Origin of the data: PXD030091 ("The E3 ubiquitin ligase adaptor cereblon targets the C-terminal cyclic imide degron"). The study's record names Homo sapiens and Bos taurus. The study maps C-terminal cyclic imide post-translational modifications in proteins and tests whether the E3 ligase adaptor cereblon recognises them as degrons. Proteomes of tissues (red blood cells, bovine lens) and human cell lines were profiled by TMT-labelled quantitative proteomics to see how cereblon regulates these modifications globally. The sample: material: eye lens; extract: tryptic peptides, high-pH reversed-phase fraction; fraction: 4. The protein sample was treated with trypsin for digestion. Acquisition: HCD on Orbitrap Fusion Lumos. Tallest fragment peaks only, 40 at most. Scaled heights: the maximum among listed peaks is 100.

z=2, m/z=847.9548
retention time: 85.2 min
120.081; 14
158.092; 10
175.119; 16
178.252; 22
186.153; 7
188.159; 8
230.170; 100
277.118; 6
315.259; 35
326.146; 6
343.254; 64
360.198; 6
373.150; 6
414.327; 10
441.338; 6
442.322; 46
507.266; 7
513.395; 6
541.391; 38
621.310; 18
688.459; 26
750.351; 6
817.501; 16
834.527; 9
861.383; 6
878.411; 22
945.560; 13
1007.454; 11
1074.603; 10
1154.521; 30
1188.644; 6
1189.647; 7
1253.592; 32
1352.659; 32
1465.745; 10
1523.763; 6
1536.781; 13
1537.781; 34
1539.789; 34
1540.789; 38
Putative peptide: (tmt)-LVVFEQENFQGR 99%
Error: -2.4 ppm | Explained intensity: 75% | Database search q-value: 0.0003 | From protein: Beta-crystallin B1 (CRYBB1, P07318) | Location: 62-73 | Protein's organism: Bos taurus | Precursor neutral mass: 1693.895 Da | Residues whose order the peaks leave open: Q10-G11
Assigned peaks:
  120.081 F immonium
  158.092 y1-NH3
  175.119 y1
  230.170 whole tag
  277.118 internal FE
  315.259 a1
  343.254 b1
  360.198 y3
  414.327 a2
  442.322 b2
  507.266 y4
  513.395 a3
  541.391 b3
  621.310 y5
  688.459 b4
  750.351 y6
  817.501 b5
  861.383 y7-NH3
  878.411 y7
  945.560 b6
  1007.454 y8
  1074.603 b7
  1154.521 y9
  1188.644 b8
  1189.647 b8 isotope
  1253.592 y10
  1352.659 y11